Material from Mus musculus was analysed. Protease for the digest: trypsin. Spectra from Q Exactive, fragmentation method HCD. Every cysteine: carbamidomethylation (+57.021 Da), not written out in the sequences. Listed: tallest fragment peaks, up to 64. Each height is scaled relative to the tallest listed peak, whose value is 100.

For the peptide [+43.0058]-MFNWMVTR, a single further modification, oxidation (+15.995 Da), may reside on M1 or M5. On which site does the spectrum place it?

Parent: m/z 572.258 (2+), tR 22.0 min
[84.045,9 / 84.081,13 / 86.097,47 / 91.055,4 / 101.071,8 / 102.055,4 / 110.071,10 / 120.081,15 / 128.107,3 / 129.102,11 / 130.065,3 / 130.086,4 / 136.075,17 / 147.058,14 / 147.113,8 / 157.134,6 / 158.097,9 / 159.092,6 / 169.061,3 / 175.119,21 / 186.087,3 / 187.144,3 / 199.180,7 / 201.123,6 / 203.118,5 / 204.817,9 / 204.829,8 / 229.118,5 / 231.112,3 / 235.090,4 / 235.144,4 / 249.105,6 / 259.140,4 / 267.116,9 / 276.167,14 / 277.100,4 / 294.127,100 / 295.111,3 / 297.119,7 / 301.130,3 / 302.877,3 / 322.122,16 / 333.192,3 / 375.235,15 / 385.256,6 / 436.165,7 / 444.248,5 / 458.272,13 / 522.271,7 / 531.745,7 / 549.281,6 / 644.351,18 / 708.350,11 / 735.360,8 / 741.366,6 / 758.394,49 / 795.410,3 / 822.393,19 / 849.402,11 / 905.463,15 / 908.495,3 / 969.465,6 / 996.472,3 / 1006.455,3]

The ions b2 at 322.122, y5 at 708.350 and y6 at 822.393 fit M5 and not M1. Modified at M5: [+43.0058]-MFNWM[+15.9949]VTR.

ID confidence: strong
Peak identities: 175.119: y1, 276.167: y2, 375.235: y3, 522.271: y4, 708.350: y5, 822.393: y6, 969.465: y7, 322.122: b2, 436.165: b3, 259.140: y2-NH3, 458.272: y4-CH4SO, 644.351: y5-CH4SO, 758.394: y6-CH4SO, 905.463: y7-CH4SO, 147.058: a1, 294.127: a2, 120.081: F immonium, 159.092: W immonium